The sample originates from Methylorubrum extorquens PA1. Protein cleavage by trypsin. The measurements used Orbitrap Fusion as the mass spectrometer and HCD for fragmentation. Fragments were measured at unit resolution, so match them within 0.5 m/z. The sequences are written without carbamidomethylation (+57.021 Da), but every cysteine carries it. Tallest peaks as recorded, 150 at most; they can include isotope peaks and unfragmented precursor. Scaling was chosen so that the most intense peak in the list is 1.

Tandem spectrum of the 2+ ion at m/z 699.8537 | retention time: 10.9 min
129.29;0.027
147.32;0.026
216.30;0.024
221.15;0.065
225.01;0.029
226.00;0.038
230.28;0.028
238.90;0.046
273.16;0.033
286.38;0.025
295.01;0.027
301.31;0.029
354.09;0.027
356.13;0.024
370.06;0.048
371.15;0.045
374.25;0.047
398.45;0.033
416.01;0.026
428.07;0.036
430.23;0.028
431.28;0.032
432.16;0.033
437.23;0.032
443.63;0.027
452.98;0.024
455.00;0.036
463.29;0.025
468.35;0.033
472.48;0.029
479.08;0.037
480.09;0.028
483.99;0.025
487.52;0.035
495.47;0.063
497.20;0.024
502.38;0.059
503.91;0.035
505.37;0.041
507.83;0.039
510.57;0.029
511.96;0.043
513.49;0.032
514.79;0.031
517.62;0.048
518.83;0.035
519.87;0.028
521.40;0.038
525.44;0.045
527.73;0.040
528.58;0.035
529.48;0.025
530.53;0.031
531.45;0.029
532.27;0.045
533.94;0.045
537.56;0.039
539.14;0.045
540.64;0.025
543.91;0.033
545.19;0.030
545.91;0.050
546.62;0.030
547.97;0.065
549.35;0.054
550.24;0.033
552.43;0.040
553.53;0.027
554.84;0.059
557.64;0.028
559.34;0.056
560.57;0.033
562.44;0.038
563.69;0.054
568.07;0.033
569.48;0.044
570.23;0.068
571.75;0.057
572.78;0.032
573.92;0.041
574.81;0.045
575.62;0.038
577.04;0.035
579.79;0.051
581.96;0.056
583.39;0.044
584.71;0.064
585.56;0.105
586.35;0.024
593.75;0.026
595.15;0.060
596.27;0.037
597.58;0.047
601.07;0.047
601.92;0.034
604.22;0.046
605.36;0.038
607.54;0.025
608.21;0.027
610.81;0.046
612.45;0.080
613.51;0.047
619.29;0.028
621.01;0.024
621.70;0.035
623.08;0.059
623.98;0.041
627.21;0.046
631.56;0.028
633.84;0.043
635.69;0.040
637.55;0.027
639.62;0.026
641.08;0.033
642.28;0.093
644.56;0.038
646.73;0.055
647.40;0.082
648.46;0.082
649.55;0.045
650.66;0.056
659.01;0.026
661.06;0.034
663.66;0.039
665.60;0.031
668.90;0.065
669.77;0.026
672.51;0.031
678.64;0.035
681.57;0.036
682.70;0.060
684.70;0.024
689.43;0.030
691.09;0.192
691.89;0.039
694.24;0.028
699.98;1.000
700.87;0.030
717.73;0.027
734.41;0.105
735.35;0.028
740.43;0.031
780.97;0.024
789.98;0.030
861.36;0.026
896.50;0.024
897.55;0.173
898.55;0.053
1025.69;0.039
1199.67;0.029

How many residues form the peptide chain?
Number of residues: 13.

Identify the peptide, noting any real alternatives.
TGNTKYSSGTNLR - secure, 99%

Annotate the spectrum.
691.09	p-H2O²⁺
897.55	y8
734.41	y7
647.40	y6
502.38	b5
898.55	y8 M+1
374.25	b4
1025.69	y9
273.16	b3
356.13	b4-H2O
896.50	b9

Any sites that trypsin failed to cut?
Total missed: 1 (after K5).

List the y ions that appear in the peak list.
y6, y7, y8 and y9.

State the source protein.
Porin (KEC54_17605, A0A1P8QSD2), residues 117 to 129.